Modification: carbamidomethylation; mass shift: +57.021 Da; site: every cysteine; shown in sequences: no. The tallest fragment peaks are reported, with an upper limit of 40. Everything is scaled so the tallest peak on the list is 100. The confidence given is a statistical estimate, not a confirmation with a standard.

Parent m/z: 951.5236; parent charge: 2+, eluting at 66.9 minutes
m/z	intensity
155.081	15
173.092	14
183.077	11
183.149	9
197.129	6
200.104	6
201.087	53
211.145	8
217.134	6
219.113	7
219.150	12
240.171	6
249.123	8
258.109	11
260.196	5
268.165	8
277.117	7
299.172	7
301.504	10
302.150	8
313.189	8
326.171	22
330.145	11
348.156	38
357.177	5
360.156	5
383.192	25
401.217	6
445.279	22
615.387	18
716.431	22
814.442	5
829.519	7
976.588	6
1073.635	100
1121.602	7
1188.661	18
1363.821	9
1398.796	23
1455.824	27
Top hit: EAFVGPLDPFLTGIGQLK, probability 99%
Modifications: none
Chemical formula: C90H140N20O25
Calculated monoisotopic mass: 1901.0299 Da
Mass error: +1.5 ppm
Bond coverage: 12 of 17
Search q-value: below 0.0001
Measured neutral mass: 1901.033 Da
Order not shown by the fragments: E1-A2, P6-L7, G13-I14, G15-Q16, L17-K18
Assigned peaks: 155.081 internal-GP; 173.092 a(2); 183.077 b(2)-H2O; 183.149 internal-PL-CO; 201.087 b(2); 211.145 internal-PL; 219.113 internal-AF; 260.196 y(2); 268.165 internal-GPL; 299.172 internal-IGQ; 326.171 internal-PLD; 330.145 b(3)-H2O; 348.156 b(3); 360.156 internal-DPF; 383.192 internal-GPLD; 401.217 internal-FVGP; 445.279 y(4); 615.387 y(6); 716.431 y(7); 829.519 y(8); 976.588 y(9); 1073.635 y(10); 1188.661 y(11); 1398.796 y(13); 1455.824 y(14)

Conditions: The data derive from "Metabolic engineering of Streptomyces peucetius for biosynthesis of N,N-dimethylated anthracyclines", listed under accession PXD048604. Biological source: Streptomyces peucetius subsp. caesius. Biomass lysed in SDS buffer, chloroform-methanol precipitation, RapiGest, DTT/iodoacetamide, trypsin digestion, StageTip C18 desalting; nanoLC (HSS T3 C18) on Q Exactive HF, positive DDA, MaxQuant LFQ. The proteins underwent trypsin digestion. Peptides were fragmented with HCD and the spectra were recorded on Q Exactive HF.